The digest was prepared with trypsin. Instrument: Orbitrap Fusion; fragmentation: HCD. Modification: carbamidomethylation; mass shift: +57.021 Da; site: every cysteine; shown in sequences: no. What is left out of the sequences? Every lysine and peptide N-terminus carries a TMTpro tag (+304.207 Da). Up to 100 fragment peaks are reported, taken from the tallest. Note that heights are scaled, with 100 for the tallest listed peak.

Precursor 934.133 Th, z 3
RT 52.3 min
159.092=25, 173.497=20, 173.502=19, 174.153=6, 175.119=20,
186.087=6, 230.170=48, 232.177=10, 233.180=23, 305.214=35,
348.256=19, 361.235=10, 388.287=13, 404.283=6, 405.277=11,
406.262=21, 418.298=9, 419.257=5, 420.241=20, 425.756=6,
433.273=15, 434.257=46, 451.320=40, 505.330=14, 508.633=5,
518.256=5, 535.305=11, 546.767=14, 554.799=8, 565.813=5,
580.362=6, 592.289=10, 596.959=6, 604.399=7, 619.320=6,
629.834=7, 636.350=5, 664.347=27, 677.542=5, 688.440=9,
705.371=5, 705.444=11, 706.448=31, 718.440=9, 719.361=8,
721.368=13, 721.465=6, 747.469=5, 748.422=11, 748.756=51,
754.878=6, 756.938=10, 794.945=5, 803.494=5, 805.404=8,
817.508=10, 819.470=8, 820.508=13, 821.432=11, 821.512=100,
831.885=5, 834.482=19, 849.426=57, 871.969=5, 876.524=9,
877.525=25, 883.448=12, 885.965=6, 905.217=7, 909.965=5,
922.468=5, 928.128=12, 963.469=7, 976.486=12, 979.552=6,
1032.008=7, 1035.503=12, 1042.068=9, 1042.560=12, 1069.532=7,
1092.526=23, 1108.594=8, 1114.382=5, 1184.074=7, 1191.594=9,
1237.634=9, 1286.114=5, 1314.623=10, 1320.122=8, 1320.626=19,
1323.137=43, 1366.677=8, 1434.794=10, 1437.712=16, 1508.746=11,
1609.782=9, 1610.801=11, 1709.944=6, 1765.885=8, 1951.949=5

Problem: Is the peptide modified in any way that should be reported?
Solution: No reportable modification.

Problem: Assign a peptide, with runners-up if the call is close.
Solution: ETEGQWGVTAAEEEEENKR (0.99)

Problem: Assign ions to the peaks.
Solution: 159.092 (immonium W); 175.119 (y1); 305.214 (cleaved tag); 361.235 (y3^2+); 406.262 (a1); 425.756 (y4^2+); 434.257 (b1); 535.305 (b2); 554.799 (y6^2+); 619.320 (y7^2+); 636.350 (a3); 664.347 (b3); 719.361 (y9^2+); 721.368 (b4); 721.465 (y3); 754.878 (y10^2+); 805.404 (y11^2+); 821.432 (a5); 849.426 (b5); 883.448 (y13^2+); 928.128 (parent-H2O^3+); 976.486 (y14^2+); 979.552 (y5); 1032.008 (y15-NH3^2+); 1035.503 (b6); 1092.526 (b7); 1108.594 (y6); 1184.074 (y18^2+); 1191.594 (b8); 1237.634 (y7); 1366.677 (y8); 1437.712 (y9); 1508.746 (y10); 1765.885 (y13); 1951.949 (y14)